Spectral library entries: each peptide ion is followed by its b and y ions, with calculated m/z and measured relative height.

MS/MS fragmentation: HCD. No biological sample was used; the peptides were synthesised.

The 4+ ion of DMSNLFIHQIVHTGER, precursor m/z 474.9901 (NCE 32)
175.12 / 152 "y1"; 247.07 / 174 "b2"; 300.15 / 153 "y5++"; 349.68 / 31 "y6++"
359.52 / 132 "y9+++"; 361.18 / 156 "y3"; 397.22 / 116 "y10+++"; 446.24 / 176 "y11+++"
462.23 / 425 "y4"; 470.25 / 113 "y8++"; 483.94 / 147 "y12+++"; 521.95 / 38 "y13+++"
538.78 / 999 "y9++"; 550.96 / 120 "y14+++"; 595.33 / 371 "y10++"; 599.29 / 481 "y5"
600.30 / 134 "b10++"; 668.86 / 495 "y11++"; 698.36 / 386 "y6"; 725.40 / 229 "y12++"
782.42 / 66 "y13++"; 811.44 / 376 "y7"; 939.50 / 433 "y8"; 1076.56 / 97 "y9"
1199.59 / 21 "b10"

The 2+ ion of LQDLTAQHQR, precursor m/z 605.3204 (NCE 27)
175.12 / 101 "y1"; 242.15 / 362 "b2"; 303.18 / 149 "y2"; 320.17 / 9 "y5++"
357.18 / 371 "b3"; 370.69 / 14 "y6++"; 427.24 / 76 "y7++"; 440.24 / 171 "y3"
470.26 / 54 "b4"; 484.75 / 228 "y8++"; 548.78 / 322 "y9++"; 568.30 / 166 "y4"
571.31 / 31 "b5"; 639.33 / 335 "y5"; 642.35 / 13 "b6"; 740.38 / 477 "y6"
770.40 / 13 "b7"; 853.46 / 276 "y7"; 907.46 / 63 "b8"; 968.49 / 999 "y8"
1035.52 / 42 "b9"; 1096.55 / 25 "y9"

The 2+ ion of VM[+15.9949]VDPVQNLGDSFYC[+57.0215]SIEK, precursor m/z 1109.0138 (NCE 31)
147.11 / 58 "y1"; 247.11 / 999 "b2"; 276.16 / 116 "y2"; 346.18 / 212 "b3"
389.24 / 68 "y3"; 461.21 / 598 "b4"; 476.27 / 162 "y4"; 558.26 / 115 "b5"
636.30 / 256 "y5"; 657.33 / 215 "b6"; 780.85 / 22 "y13++"; 785.39 / 115 "b7"
799.37 / 180 "y6"; 878.91 / 201 "y15++"; 899.43 / 59 "b8"; 936.43 / 26 "y16++"
946.43 / 100 "y7"; 1012.51 / 74 "b9"; 1033.47 / 217 "y8"; 1069.53 / 9 "b10"
1148.49 / 88 "y9"; 1205.51 / 548 "y10"; 1318.60 / 161 "y11"; 1432.64 / 195 "y12"
1560.70 / 92 "y13"; 1756.82 / 100 "y15"; 1871.85 / 10 "y16"

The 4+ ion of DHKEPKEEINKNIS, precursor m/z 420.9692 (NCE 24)
106.05 / 687 "y1"; 203.10 / 12 "b5+++"; 219.13 / 43 "y2"; 253.09 / 94 "b2"
255.62 / 41 "b4++"; 288.16 / 19 "y5++"; 331.83 / 30 "b8+++"; 333.18 / 9 "y3"
344.70 / 13 "y6++"; 369.52 / 68 "b9+++"; 381.19 / 21 "b3"; 391.22 / 27 "y10+++"
407.54 / 90 "b10+++"; 432.71 / 46 "b7++"; 450.23 / 86 "b11+++"; 461.27 / 190 "y4"
488.25 / 440 "b12+++"; 497.24 / 536 "b8++"; 510.23 / 91 "b4"; 525.94 / 999 "b13+++"
553.78 / 182 "b9++"; 575.31 / 373 "y5"; 610.80 / 66 "b10++"; 674.85 / 342 "b11++"
731.87 / 105 "b12++"

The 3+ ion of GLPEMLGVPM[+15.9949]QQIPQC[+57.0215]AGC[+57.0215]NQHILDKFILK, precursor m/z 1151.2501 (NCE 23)
147.11 / 31 "y1"; 268.17 / 32 "b3"; 397.21 / 39 "b4"; 528.25 / 202 "b5"
641.33 / 269 "b6"; 648.44 / 100 "y5"; 698.35 / 188 "b7"; 793.43 / 45 "y13++"
797.42 / 790 "b8"; 828.95 / 40 "y14++"; 908.96 / 36 "y15++"; 1021.52 / 405 "y17++"
1078.06 / 62 "y18++"; 1297.63 / 147 "b12"; 1328.16 / 999 "y22++"; 1406.21 / 225 "y24++"
1410.71 / 75 "b13"; 1462.75 / 96 "y25++"

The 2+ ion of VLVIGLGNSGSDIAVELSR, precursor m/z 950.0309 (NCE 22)
175.12 / 86 "y1"; 213.16 / 186 "b2"; 262.15 / 83 "y2"; 312.23 / 514 "b3"
375.24 / 190 "y3"; 425.31 / 225 "b4"; 482.33 / 417 "b5"; 504.28 / 626 "y4"
595.42 / 444 "b6"; 603.35 / 150 "y5"; 652.44 / 160 "b7"; 674.38 / 239 "y6"
709.37 / 51 "y14++"; 737.88 / 310 "y15++"; 766.48 / 65 "b8"; 787.47 / 55 "y7"
794.42 / 995 "y16++"; 843.95 / 545 "y17++"; 853.51 / 177 "b9"; 1046.55 / 402 "y10"
1112.59 / 76 "b12"; 1133.58 / 345 "y11"; 1225.68 / 87 "b13"; 1247.62 / 354 "y12"
1304.64 / 999 "y13"; 1395.78 / 206 "b15"; 1417.73 / 285 "y14"; 1474.75 / 808 "y15"
1587.83 / 86 "y16"